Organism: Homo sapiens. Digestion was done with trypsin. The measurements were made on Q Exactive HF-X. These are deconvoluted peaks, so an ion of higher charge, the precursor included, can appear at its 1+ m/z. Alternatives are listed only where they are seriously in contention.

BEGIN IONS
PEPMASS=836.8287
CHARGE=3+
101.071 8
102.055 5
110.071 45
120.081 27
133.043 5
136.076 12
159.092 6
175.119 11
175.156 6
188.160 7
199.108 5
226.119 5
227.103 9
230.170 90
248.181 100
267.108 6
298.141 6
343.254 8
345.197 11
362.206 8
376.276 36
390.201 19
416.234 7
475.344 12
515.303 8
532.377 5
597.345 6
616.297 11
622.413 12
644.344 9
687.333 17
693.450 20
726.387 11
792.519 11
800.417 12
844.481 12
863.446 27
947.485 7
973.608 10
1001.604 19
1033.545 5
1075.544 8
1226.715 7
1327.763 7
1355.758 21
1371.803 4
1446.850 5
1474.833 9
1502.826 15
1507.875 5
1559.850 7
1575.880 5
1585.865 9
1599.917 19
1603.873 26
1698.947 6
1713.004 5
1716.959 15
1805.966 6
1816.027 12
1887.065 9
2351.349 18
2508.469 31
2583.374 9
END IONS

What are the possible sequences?
[+229.1629]-DAVEK[+229.1629]PQEFTIVAFVK[+229.1629]
Certainty: secure, 99%

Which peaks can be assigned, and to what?
mz,ion
376.276,y1
475.344,y2
622.413,y3
693.450,y4
792.519,y5
1507.875,y11
345.197,b1
416.234,b2
515.303,b3
644.344,b4
1001.604,b5
1226.715,b7
1355.758,b8
1502.826,b9
1603.873,b10
1716.959,b11
1816.027,b12
1887.065,b13
1585.865,b10-H2O
1698.947,b11-H2O
973.608,a5
1327.763,a8
1474.833,a9
1575.880,a10
2508.469,precursor
362.206,int. FTI
101.071,imm(Q)
102.055,imm(E)
120.081,imm(F)
230.170,whole tag